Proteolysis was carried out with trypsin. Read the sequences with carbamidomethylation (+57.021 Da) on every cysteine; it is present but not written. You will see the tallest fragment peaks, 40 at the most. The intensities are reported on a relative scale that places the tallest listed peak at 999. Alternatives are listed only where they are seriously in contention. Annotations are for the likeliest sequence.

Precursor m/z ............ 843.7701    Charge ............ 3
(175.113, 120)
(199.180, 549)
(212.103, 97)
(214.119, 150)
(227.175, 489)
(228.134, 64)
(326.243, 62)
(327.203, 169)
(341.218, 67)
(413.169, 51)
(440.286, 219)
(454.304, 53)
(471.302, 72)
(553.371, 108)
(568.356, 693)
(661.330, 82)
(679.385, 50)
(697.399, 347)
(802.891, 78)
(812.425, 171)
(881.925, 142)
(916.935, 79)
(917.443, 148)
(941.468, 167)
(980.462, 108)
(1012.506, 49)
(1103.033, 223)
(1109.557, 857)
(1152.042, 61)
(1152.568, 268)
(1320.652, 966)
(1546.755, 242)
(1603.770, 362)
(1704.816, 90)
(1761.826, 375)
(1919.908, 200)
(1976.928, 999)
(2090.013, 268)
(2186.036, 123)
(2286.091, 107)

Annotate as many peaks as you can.
471.30,y4
568.36,y5 +P
697.40,y6 +E
812.43,y7 +D
941.47,y8 +E
1012.51,y9 +A
1109.56,y10 +P
1320.65,y12 +PN
1546.76,y14 +PE
1603.77,y15 +G
1704.82,y16 +T
1761.83,y17 +G
916.94,y18++ +A
1919.91,y19 +S
1976.93,y20 +G
2090.01,y21 +L
227.18,b2 +II
326.24,b3 +V
440.29,b4 +N
553.37,b5 +L
679.39,y6-H2O
980.46,y20-NH3++
2186.04,y22-H2O
2286.09,y23-NH3
199.18,a2
212.10,internal PN
214.12,internal VN
228.13,internal NL
327.20,internal IVN
413.17,internal PAED
917.44,y18++ isotope

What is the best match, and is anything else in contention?
IIVNLGSAGTGPEPNPAEDEPPAKR (firm, 99%)

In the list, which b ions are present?
b2, b3, b4 and b5.

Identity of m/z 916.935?
The peak at m/z 916.935 is the ion y18++, which here means the last 18 residues (AGTGPEPNPAEDEPPAKR), charge 2+.

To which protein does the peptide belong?
Mitotic checkpoint regulator, MAD2B-interacting-domain-containing protein (SMACR_06491, A0A8S8ZKA9), residues 53 to 77.

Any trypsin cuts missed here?
The count is 1, after K24.